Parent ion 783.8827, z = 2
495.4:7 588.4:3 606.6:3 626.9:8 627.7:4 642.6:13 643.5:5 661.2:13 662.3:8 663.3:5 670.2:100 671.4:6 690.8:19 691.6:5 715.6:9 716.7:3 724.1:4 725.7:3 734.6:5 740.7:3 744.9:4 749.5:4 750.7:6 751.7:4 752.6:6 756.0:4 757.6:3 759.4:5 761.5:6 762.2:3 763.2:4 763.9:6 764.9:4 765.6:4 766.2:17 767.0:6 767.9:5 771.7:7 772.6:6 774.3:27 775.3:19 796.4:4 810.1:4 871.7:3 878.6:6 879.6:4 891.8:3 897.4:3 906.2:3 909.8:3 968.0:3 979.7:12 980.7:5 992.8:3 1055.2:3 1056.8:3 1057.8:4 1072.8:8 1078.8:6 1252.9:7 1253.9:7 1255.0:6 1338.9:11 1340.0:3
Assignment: VEPYVTYGYPNHK, probability 99%
PTMs: none
Theoretical neutral mass: 1565.7514 Da
Precursor mass error: -0.4 ppm
Matched intensity: 40%
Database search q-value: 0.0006
Protein: Ribosomal protein L30 ferredoxin-like fold domain-containing protein (SELMODRAFT_109549, D8S669)
Location: 133-145
Species: Selaginella moellendorffii
Observed mass: 1565.751 Da
Residues the ladder does not order: V1-E2, P3-Y4, P10-K13
Marked peaks:
y4 495.4
y6 715.6
y7 878.6
y8 979.7
y9 1078.8
y11 1338.9
y11^2 670.2
b5 588.4
b8 909.8
b9 1072.8
y11-H2O^2 661.2
b8-H2O 891.8
y6 M+1 716.7
y7 M+1 879.6
y8 M+1 980.7
y11 M+1 1340.0

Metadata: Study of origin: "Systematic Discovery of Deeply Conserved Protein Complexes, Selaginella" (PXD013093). The sample analysed here came from Selaginella moellendorffii. Sample conditions: run type: fraction series; material: green tissue; extract: native protein extract, size exclusion chromatography; fraction: SEC fraction 06. Protease: trypsin. Data acquired on Orbitrap Fusion Lumos. Fragments were measured at unit resolution, so match them within 0.5 m/z.